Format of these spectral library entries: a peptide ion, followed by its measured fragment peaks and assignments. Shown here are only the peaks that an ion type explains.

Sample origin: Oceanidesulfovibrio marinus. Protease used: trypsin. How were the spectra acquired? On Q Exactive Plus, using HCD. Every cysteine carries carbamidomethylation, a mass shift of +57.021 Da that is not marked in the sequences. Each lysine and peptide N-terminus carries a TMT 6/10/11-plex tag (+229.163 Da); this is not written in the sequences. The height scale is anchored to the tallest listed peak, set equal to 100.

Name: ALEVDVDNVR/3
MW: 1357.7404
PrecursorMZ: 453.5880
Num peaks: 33
102.055 15 Imm-E
112.087 2 Imm-R-NH3
158.092 4 y1-NH3
175.119 25 y1
187.107 28 int VD-CO
201.123 3 int EV-CO
214.118 2 int NV
215.102 18 int VD
229.118 8 int EV
230.077 5 int DN
230.170 18 intact tag
257.160 4 y2-NH3
273.212 4 a1
274.187 5 y2
301.207 20 b1
329.144 2 int VDN
371.203 5 y3-NH3
386.295 4 a2
388.229 33 y3
414.291 40 b2
486.227 4 y4-NH3
503.256 58 y4
515.338 12 a3
543.333 100 b3
602.324 28 y5
614.409 2 a4
624.391 3 b4-H2O
642.402 13 b4
699.339 3 y6-H2O
717.352 35 y6
739.415 4 b5-H2O
757.429 33 b5
816.419 4 y7
Match probability: 0.99

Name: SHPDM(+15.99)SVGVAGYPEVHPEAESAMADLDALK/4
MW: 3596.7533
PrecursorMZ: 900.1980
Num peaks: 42
104.053 7 Imm-M
110.071 8 Imm-H
136.075 16 Imm-Y
201.123 6 int EV-CO
227.102 6 int PE
229.118 9 int EV
230.170 13 intact tag
326.170 6 int PEV
333.673 12 b4(2+)
376.275 92 y1
407.191 25 b5(2+)
441.701 48 b6-H2O(2+)
450.707 42 b6(2+)
454.261 39 b2
463.228 8 int PEVH
489.359 54 y2
491.236 39 b7-H2O(2+)
500.241 18 b7(2+)
519.747 6 b8-H2O(2+)
528.751 100 b8(2+)
560.396 59 y3
578.286 42 b9(2+)
613.804 31 b10(2+)
642.315 31 b11(2+)
666.340 13 b4
675.423 62 y4
723.847 11 b12(2+)
788.506 17 y5
836.426 24 y14-H2O(2+)
903.534 15 y6
904.955 4 y15-H2O(2+)
974.571 7 y7
999.474 5 b7
1056.496 5 b8
1076.540 14 y18(2+)
1186.585 10 y20(2+)
1222.099 15 y21(2+)
1247.077 9 b22(2+)
1300.149 17 y23(2+)
1312.599 4 b23(2+)
1405.629 8 b25(2+)
1689.856 11 y14
Match probability: 0.99